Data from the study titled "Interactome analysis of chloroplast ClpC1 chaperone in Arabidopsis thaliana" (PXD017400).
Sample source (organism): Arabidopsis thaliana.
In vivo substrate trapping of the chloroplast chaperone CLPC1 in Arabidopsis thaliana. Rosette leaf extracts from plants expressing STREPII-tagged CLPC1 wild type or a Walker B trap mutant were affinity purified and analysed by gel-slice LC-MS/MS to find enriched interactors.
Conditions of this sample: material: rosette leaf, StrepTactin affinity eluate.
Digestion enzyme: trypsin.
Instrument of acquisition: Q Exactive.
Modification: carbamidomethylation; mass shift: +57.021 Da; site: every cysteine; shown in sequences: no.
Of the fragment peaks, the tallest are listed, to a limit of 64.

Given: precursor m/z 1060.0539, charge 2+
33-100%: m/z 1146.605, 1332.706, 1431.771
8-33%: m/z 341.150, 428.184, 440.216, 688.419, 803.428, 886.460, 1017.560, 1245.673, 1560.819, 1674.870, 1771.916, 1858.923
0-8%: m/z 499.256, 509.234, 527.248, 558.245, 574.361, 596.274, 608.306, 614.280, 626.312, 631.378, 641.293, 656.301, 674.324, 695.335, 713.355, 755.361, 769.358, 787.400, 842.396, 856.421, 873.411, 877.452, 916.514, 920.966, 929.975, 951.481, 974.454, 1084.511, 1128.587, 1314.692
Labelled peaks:
- 1332.71: y13+
- 1431.77: y14+
- 1146.61: y11+
- 1771.92: y17+
- 1245.67: y12+
- 1017.56: y10+
- 1560.82: y15+
- 886.46: y17++
- 803.43: y8+
- 1674.87: y16+
- 440.22: int PNEV
- 527.25: int PNEVS
- 1314.69: y13-H2O+
- 916.51: y9+
- 1128.59: y11-H2O+
- 787.40: b7+
- 920.97: y18-H2O++
- 929.98: y18++
- 877.45: y17-H2O++
- 574.36: y5+
- 856.42: b8-H2O+
- 631.38: y6+
- 626.31: int PNEVSV
Likeliest peptide: FISPNEVSVETIDGGNTIVK, 99%
Calculated mass: 2118.0845 Da | Mass error: +4.1 ppm | Bond coverage: 13 of 19 | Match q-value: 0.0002 | Precursor neutral mass: 2118.093 Da | Order not fixed by the main ion series: F1-I2, D13-G14, N16-K20